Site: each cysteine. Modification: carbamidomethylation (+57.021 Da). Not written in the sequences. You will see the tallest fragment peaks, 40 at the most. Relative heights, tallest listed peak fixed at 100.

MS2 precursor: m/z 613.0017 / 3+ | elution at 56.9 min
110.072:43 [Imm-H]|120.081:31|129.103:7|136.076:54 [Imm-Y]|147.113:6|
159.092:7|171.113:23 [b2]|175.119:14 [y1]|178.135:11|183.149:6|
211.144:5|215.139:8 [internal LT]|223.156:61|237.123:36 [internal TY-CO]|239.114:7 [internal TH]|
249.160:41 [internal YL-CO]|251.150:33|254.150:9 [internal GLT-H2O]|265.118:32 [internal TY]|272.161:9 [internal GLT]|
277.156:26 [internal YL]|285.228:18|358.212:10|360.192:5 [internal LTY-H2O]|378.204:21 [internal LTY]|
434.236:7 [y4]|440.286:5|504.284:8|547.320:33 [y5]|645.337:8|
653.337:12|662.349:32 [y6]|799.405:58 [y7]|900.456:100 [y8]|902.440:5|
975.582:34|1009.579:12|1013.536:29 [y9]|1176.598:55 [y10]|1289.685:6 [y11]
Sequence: LGLTYLYITHDLSTAR
Estimated probability: 0.98
Mods: none

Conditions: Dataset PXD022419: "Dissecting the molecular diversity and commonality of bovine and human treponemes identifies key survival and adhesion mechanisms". Sample details: organism: Treponema pedis; material: cell pellet. Protease used: trypsin. MS instrument: Q Exactive.